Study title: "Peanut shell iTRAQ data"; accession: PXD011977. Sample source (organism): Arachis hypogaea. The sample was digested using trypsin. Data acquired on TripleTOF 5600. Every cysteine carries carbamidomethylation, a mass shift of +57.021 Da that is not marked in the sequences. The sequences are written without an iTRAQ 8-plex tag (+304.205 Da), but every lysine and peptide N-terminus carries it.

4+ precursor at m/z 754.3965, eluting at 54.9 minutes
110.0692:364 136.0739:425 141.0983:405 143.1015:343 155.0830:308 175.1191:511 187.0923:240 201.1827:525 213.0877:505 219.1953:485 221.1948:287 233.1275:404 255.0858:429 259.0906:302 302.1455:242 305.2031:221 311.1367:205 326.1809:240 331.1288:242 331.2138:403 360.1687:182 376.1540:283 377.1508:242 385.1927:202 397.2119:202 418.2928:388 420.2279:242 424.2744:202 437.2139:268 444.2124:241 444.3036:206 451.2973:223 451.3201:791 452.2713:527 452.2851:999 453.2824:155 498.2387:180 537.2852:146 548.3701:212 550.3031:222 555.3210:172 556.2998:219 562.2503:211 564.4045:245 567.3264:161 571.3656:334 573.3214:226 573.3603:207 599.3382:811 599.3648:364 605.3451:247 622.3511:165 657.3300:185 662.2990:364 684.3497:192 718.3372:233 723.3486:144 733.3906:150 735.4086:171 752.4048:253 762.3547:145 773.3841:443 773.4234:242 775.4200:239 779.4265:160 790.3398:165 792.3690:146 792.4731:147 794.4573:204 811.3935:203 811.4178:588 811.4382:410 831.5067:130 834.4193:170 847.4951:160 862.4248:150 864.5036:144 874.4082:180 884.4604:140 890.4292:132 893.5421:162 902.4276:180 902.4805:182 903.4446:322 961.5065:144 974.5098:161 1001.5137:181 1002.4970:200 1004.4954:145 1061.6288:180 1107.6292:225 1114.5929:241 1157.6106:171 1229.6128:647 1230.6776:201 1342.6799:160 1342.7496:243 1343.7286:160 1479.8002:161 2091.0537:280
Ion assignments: 175.1191: y1 | 331.2138: y3 | 773.4234: y7 | 1001.5137: y9 | 1114.5929: y10 | 1229.6128: y11 | 1479.8002: y13 | 2091.0537: y20 | 452.2851: b1 | 599.3382: b2 | 811.4382: b4 | 1342.6799: b22++ | 555.3210: y5-H2O | 556.2998: y5-NH3 | 884.4604: y8-H2O | 571.3656: a2 | 437.2139: internal LDAH | 110.0692: imm(H)
Rank 1: FFPDLSGPALDAHLDLVEAEELGVR
Reliability: 90%
Molecular formula: C130[13C]7H212N33[15N]O42 | Precursor mass error: -4.5 ppm | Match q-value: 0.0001 | From protein: Apoptosis inhibitor 5 (Ahy_A03g011478, A0A445DQT5) | Location: 61-85 | Measured neutral mass: 3013.557 Da | Order not shown by the fragments: P3-D4, S6-A12, H13-L14, V17-E18, A19-L22, G23-V24